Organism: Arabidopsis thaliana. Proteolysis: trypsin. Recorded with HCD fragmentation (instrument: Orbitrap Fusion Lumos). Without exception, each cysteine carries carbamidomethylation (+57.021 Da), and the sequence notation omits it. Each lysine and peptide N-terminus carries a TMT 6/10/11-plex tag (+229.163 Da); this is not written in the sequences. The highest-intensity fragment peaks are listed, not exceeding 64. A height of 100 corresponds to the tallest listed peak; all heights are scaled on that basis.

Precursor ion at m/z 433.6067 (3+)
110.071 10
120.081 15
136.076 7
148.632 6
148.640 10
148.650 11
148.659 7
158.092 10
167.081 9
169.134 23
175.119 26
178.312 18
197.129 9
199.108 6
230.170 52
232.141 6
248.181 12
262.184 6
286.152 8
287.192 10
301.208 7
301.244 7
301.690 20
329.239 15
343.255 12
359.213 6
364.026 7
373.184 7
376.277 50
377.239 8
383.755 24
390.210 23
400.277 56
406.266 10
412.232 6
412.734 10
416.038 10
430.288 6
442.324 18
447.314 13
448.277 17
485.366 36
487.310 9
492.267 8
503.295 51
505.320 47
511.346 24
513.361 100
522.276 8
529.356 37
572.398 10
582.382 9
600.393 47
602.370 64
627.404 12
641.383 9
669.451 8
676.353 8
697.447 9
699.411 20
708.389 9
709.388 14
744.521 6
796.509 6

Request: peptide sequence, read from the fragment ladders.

The 3+ precursor ion, m/z 433.6067, has neutral mass 1297.798 Da.

y ladder, read from the C-terminal end, beginning with water plus a proton (19.018):
y1 175.119: +156.101 = R
y3 390.210: +215.091 = tentatively N + T, or Q + S, order unknown
y4 503.295: +113.085 = L/I
y5 602.370: +99.075 = V
y6 699.411: +97.041 = P
Difference between MH+ and the last y ion: 599.39 = a gap that this step does not resolve

b series read N-terminus first; origin at a proton (1.007):
b1 329.239: +328.232 = V with the terminal +229.16
b2 442.324: +113.085 = L/I
b3 529.356: +87.032 = S
b4 600.393: +71.037 = A
b5 697.447: +97.054 = P
b6 796.509: +99.062 = V

What the steps support is VLSAPVL<gap 215.091>R; they leave the rest open. Read L as L or I.

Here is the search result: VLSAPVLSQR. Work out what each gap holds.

215.091 Da is SQ, whose residues add up to 215.091.
Calculated mass 1297.792 Da; observed 1297.798 Da.

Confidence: high
Peak assignments:
y1-NH3: 158.09
y1: 175.12
cleaved tag: 230.17
y2-NH3: 286.15
a1: 301.24
b1: 329.24
y3-NH3: 373.18
y3: 390.21
b2: 442.32
y4: 503.30
b3-H2O: 511.35
b3: 529.36
a4: 572.40
b4-H2O: 582.38
b4: 600.39
y5: 602.37
a5: 669.45
b5: 697.45
y6: 699.41
b6: 796.51